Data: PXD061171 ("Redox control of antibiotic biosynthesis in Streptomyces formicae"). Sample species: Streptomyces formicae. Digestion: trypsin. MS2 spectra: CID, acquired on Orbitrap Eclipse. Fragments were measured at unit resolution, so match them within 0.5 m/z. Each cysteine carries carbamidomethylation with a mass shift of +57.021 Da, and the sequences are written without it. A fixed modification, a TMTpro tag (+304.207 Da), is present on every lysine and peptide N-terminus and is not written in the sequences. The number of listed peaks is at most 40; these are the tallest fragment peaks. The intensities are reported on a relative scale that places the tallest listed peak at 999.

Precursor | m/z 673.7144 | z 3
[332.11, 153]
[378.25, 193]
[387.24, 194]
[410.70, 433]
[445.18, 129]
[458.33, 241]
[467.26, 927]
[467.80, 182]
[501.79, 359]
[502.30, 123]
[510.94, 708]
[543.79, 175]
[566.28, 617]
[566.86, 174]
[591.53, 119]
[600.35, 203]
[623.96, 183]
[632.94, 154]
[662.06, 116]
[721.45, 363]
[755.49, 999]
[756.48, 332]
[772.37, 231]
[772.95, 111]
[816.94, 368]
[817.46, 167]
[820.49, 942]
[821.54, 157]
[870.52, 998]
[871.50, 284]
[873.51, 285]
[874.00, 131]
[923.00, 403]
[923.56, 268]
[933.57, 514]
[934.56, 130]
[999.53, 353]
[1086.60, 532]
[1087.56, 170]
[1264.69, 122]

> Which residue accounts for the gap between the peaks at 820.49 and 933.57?
The distance between the peaks is 113.08, which fits the residue mass of leucine or isoleucine (L/I), 113.08.

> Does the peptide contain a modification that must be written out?
No, none.

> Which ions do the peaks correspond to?
387.24 -> y3 +LVR, 458.33 -> y4 +A, 755.49 -> y7 +PSL, 378.25 -> y7++, 870.52 -> y8 +D, 999.53 -> y9 +E, 1086.60 -> y10 +S, 543.79 -> y10++, 600.35 -> y11++ +L, 721.45 -> b4, 820.49 -> b5 +V, 933.57 -> b6 +L, 467.26 -> b6++, 510.94 -> b7++ +S, 1264.69 -> b9 +ED, 632.94 -> b9++, 816.94 -> b13++, 873.51 -> b14++ +L, 923.00 -> b15++ +V, 591.53 -> y11-H2O++, 566.28 -> b8-H2O++, 623.96 -> b9-H2O++, 772.37 -> b12-H2O++, 756.48 -> y7 isotope, 821.54 -> b5 isotope, 871.50 -> y8 isotope, 934.56 -> b6 isotope, 1087.56 -> y10 isotope

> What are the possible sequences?
VTSEVLSEDPSLALVR
Confidence: 99%

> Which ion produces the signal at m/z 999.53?
The peak at m/z 999.53 is assigned to y9, which represents the last 9 residues (EDPSLALVR), charge 1+.

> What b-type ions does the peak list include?
b4, b5, b6, b7, b9, b13, b14 and b15.

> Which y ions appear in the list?
y3, y4, y7, y8, y9, y10 and y11.